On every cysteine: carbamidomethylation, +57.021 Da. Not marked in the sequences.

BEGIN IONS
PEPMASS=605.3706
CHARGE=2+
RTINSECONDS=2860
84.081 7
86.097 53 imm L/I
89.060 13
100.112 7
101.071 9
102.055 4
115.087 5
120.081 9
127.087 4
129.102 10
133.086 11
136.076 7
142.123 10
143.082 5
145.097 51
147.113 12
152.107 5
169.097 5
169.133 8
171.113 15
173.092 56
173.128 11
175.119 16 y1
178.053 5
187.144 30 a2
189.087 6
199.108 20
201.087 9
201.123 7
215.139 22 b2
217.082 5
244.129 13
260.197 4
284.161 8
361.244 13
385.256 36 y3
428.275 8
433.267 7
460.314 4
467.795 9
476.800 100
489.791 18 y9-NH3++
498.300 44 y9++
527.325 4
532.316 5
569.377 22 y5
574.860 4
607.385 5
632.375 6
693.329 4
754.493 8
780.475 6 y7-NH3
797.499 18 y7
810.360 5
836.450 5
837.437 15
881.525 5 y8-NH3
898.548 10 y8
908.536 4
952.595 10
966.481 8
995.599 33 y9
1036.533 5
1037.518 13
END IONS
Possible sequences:
#1 LTPTGK[Carbamyl]AIPIR - 0.90
Elemental formula: C54H96N16O15
Theoretical neutral mass: 1208.7241 Da
Precursor mass error: +2.1 ppm
Bonds covered: 6 of 10
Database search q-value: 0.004
Taxon: Homo sapiens
Neutral mass: 1208.727 Da

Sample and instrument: Species of origin: Homo sapiens. The proteins underwent trypsin digestion. Instrument: Q Exactive HF (fragmentation by HCD).